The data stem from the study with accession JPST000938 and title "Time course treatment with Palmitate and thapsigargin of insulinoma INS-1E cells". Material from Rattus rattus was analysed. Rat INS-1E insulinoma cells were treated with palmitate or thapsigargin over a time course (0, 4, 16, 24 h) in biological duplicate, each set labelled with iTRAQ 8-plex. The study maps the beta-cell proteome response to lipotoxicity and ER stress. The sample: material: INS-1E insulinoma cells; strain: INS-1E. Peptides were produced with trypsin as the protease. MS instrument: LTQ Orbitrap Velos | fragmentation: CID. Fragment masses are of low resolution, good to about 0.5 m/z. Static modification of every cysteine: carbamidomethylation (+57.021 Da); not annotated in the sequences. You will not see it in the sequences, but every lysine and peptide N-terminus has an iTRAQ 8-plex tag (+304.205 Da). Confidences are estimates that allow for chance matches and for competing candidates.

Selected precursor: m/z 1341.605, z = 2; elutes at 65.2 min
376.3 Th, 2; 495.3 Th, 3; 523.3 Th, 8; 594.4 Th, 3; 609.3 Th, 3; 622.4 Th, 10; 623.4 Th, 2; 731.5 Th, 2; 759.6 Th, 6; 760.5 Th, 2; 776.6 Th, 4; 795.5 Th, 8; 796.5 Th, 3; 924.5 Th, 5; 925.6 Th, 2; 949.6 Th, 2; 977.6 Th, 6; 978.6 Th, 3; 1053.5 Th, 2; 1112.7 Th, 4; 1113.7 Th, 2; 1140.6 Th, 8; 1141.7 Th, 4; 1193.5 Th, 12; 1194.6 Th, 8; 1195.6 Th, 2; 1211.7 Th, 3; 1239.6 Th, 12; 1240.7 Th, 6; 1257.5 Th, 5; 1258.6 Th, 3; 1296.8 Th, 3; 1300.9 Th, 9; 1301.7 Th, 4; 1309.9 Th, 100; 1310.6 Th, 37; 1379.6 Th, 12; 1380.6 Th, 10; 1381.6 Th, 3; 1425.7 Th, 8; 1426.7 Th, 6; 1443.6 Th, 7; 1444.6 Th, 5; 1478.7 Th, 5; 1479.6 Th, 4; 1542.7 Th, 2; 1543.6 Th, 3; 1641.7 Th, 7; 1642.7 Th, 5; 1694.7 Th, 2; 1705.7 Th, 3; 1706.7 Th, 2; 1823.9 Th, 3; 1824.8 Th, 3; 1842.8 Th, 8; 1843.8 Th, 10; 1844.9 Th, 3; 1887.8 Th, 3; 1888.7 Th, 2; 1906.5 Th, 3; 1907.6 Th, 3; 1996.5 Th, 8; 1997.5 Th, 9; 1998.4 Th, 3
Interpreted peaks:
* 376.3 = b1
* 495.3 = a2
* 523.3 = b2
* 594.4 = a3
* 609.3 = y5
* 622.4 = b3
* 623.4 = b3+i
* 731.5 = a4
* 759.6 = b4
* 760.5 = b4+i
* 795.5 = y7
* 796.5 = y7+i
* 924.5 = y8
* 925.6 = y8+i
* 949.6 = a5
* 977.6 = b5
* 978.6 = b5+i
* 1053.5 = y9
* 1112.7 = a6
* 1140.6 = b6
* 1141.7 = b6+i
* 1211.7 = a7
* 1239.6 = b7
* 1240.7 = b7+i
* 1257.5 = y11
* 1258.6 = y11+i
* 1296.8 = b8
* 1425.7 = b9
* 1426.7 = b9+i
* 1443.6 = y13
* 1444.6 = y13+i
* 1542.7 = y14
* 1705.7 = y15
* 1706.7 = y15+i
* 1887.8 = b13
* 1888.7 = b13+i
Peptide: AFVHW(diox)YVGEGM(ox)EEGEFSEAR [fairly confident]
Elemental formula: C112[13C]7H168N29[15N]O39S; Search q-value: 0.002; Measured neutral mass: 2681.195 Da; Residues the ladder does not order: G10-M11, G14-E15, F16-R20